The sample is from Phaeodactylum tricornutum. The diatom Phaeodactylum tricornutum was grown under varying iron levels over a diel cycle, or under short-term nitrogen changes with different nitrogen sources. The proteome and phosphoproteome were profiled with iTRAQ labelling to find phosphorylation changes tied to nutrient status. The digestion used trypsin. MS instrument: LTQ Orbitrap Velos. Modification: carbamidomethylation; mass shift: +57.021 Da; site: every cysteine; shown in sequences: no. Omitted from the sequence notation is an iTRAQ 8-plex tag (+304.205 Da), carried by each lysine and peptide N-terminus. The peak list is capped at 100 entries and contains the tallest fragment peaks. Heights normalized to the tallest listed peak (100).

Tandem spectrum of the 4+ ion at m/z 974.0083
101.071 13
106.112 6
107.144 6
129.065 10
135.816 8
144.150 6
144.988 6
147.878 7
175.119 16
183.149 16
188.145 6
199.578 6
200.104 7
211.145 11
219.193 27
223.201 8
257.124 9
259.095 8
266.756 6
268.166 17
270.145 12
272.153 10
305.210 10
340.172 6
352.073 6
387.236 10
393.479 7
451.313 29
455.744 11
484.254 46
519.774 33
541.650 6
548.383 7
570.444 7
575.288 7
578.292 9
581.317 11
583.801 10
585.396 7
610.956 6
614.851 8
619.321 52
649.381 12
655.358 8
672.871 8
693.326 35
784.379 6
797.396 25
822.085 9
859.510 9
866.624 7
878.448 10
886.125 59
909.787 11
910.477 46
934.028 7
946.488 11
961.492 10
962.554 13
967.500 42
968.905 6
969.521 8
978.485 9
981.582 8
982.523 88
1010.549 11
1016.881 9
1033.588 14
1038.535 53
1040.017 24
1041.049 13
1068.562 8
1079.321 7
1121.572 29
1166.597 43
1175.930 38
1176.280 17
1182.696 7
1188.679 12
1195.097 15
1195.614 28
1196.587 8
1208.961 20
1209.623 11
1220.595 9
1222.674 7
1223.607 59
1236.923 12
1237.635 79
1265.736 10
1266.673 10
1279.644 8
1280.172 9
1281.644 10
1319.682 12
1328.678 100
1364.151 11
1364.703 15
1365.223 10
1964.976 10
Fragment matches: 101.071 is Q immonium; 129.065 is int GA; 175.119 is y1; 183.149 is int PL-CO; 200.104 is int AQ; 211.145 is int PL; 257.124 is int GAQ; 268.166 is int PLG; 305.210 is whole tag; 578.292 is int PLGFY; 581.317 is b2; 655.358 is y15+++; 693.326 is int PLGFYD; 797.396 is b4; 886.125 is y21+++; 909.787 is y22+++; 910.477 is b5; 967.500 is b6; 982.523 is y15++; 1010.549 is a7; 1038.535 is b7; 1040.017 is y16++; 1121.572 is y17++; 1166.597 is b8; 1195.097 is y18++; 1220.595 is b9-NH3; 1223.607 is y19++; 1237.635 is b9; 1280.172 is y20++; 1281.644 is y8-NH3; 1319.682 is y21-H2O++; 1328.678 is y21++
Interpretation: FESELGAQAPLGFYDPLGLVADGDQEKFDR
Confidence: 0.90
Elemental formula: C162[13C]14H266N42[15N]2O55 | Error: +6.7 ppm | Matched intensity: 53% | Cleavages seen: 14 of 29 | Organism: Phaeodactylum tricornutum | Observed mass: 3892.004 Da | Specificity: one end was not made by the enzyme